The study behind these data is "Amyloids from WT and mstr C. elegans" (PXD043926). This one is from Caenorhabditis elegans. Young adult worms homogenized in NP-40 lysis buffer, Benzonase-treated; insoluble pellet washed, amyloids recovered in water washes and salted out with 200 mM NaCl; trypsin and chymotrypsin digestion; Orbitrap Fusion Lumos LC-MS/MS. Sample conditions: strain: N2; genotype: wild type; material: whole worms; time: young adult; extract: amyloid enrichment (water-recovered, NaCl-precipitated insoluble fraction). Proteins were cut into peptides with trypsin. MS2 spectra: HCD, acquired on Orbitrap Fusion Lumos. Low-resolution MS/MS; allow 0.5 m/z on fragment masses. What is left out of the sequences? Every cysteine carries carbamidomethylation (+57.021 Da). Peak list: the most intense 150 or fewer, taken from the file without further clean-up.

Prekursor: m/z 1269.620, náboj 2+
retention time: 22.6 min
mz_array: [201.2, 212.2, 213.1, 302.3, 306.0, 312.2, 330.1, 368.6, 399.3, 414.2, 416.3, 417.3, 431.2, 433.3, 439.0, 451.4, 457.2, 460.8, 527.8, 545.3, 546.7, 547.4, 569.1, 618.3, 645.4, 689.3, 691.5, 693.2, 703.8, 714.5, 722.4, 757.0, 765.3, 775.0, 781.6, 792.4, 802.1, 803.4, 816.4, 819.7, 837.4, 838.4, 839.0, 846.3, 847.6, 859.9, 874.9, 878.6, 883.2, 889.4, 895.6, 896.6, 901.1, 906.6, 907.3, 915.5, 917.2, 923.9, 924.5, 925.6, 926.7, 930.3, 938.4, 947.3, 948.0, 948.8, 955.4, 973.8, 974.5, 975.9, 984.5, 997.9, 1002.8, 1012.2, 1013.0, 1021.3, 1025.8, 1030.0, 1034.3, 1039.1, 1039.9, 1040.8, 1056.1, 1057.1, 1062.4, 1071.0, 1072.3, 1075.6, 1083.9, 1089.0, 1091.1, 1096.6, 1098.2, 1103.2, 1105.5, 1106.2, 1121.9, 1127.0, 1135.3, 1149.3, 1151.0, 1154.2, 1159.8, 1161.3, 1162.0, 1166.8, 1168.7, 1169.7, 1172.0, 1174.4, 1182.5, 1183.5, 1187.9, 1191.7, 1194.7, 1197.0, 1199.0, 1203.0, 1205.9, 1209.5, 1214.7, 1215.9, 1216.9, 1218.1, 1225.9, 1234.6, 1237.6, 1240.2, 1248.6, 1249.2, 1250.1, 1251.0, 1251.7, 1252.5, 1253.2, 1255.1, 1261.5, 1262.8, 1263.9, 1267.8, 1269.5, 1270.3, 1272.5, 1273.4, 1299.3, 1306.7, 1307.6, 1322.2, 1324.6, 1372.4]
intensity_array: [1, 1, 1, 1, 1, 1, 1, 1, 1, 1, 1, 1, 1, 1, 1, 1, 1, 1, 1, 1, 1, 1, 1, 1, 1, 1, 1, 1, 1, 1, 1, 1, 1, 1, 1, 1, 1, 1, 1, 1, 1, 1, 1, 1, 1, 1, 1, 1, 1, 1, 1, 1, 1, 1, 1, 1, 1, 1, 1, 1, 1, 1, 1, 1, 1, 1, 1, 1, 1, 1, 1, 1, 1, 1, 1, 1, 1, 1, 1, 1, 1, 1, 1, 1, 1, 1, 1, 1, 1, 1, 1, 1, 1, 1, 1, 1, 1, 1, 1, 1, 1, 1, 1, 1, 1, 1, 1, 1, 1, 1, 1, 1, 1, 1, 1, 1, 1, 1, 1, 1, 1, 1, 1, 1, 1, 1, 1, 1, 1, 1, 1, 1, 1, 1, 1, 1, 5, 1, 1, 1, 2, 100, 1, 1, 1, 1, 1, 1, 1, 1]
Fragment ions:
| m/z | ion |
|---|---|
| 416.3 | y3 |
| 545.3 | y4 |
| 924.5 | y7 |
| 1168.7 | y9 |
| 883.2 | y14++ |
| 1012.2 | y16++ |
| 1105.5 | y18++ |
| 1169.7 | y19++ |
| 1307.6 | y10-NH3 |
| 417.3 | y3 isotope |
| 925.6 | y7 isotope |
Plausible peptides: {"SLEVSEEKALQREDSYEEQIR": "99%"}
Chemical formula: C106H172N30O42
Calculated monoisotopic mass: 2537.2245 Da
Intensity explained: 5%
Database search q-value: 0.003
From protein: Tropomyosin isoforms c/e (lev-11, Q27249)
Position in protein: 178-198
Protein's organism: Caenorhabditis elegans
Residues the ladder does not order: S1-L2, V4-S5, K8-R12, E13-D14, S15-E17, Q19-R21